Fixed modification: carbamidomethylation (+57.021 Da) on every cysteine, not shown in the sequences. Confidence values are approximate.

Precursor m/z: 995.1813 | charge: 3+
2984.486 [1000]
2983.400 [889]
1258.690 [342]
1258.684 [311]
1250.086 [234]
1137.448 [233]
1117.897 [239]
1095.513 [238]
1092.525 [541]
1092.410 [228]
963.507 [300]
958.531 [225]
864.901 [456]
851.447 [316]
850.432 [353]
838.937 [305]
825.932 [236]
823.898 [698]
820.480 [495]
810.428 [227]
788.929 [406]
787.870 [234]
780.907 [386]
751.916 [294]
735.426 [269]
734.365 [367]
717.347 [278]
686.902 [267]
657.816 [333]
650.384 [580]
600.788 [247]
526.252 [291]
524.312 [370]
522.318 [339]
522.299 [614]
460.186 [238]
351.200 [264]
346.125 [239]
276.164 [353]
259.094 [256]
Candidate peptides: {"ELKPDLYVVAELFTGSEELDNVFVTR": "60%", "other": "40%"}
Measured neutral mass: 2982.522 Da
Matched peaks: y4 at 522.30; y2 at 276.16; y7 at 850.43; y8 at 963.51; y6 at 735.43; y22-NH3²⁺ at 1250.09; b8 at 958.53

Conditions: Enzyme: trypsin. Tandem mass spectra were obtained on timsTOF Pro.